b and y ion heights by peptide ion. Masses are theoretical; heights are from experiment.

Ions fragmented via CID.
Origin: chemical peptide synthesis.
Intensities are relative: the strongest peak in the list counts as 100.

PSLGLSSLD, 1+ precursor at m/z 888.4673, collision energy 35
298.176 3 b3
355.198 19 b4
421.193 7 y4
468.282 66 b5
534.277 9 y5
555.314 62 b6
591.298 14 y6
642.346 38 b7
704.383 50 y7
755.430 100 b8
791.415 10 y8

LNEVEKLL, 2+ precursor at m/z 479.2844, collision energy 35
228.134 42 b2
245.186 13 y2
301.200 4 y5^2
357.177 42 b3
365.721 6 y6^2
373.281 28 y3
413.737 23 b7^2
422.742 14 y7^2
456.245 60 b4
502.324 71 y4
585.288 16 b5
601.392 66 y5
713.383 29 b6
730.435 100 y6
826.467 76 b7
844.477 16 y7

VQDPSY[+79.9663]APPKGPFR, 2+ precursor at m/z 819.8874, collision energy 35
343.161 4 b3
399.735 2 y7^2
419.240 4 y3
476.262 19 y4
556.768 1 y9^2
600.284 9 y10^2
604.357 1 y5
648.810 100 y11^2
701.409 8 y6
706.324 38 y12^2
770.276 8 b6
798.462 74 y7
841.313 24 b7
869.499 24 y8
938.366 3 b8
1112.529 3 y9
1163.513 3 b10
1199.561 3 y10
1296.614 15 y11
1411.641 6 y12
1464.656 2 b13